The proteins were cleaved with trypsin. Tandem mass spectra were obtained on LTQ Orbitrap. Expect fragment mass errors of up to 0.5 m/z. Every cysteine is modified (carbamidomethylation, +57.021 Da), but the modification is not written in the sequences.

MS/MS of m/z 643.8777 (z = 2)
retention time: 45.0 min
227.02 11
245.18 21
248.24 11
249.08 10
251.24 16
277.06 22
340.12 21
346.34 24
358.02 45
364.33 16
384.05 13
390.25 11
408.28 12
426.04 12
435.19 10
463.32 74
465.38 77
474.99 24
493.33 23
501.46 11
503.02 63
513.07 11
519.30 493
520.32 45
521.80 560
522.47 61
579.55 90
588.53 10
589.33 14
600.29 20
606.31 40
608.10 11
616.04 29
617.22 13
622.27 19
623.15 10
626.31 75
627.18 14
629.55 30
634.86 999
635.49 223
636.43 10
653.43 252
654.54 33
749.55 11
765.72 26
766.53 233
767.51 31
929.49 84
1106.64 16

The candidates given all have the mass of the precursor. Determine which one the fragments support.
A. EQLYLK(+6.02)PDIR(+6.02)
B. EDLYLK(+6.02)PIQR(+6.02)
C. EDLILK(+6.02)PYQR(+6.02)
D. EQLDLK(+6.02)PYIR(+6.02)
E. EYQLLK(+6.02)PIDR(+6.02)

Candidate B: EDLYLK(+6.02)PIQR(+6.02).

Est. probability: 99%
Interpreted peaks: 245.18 -> b2, 340.12 -> b3-H2O, 358.02 -> b3, 465.38 -> y7^2+, 493.33 -> a4, 519.30 -> y4, 520.32 -> y4 M+1, 521.80 -> y8^2+, 579.55 -> y9^2+, 606.31 -> a5, 634.86 -> parent-H2O^2+, 653.43 -> y5, 654.54 -> y5 M+1, 766.53 -> y6, 767.51 -> y6 M+1, 929.49 -> y7, 1106.64 -> b9